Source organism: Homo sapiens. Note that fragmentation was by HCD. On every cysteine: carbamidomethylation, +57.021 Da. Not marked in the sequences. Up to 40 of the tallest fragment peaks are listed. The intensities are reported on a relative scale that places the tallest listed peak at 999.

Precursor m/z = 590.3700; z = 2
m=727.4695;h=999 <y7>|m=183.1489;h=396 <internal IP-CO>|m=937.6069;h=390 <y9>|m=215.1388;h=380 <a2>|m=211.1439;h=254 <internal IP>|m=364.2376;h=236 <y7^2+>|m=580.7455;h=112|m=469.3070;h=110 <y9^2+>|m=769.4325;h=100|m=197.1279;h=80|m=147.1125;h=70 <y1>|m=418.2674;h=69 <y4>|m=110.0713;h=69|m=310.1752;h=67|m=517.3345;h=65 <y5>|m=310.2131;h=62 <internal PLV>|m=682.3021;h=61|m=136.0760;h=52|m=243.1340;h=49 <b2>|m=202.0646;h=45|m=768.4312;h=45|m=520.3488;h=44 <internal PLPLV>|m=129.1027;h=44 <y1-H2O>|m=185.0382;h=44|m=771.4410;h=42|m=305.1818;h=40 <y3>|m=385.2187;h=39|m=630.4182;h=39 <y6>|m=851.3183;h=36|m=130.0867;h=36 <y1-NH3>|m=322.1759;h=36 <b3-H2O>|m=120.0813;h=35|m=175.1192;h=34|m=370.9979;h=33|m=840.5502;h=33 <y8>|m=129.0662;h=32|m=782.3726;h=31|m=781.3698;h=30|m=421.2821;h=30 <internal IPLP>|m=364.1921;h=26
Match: EIPLPLVIGTK
Chance of being right: 99%
Modifications: none
Molecular formula: C56H98N12O15
Explained intensity: 77%
Backbone bonds with an ion: 8 of 10
Organism: Homo sapiens
Measured neutral mass: 1178.725 Da
Order not shown by the fragments: E1-I2, G9-T10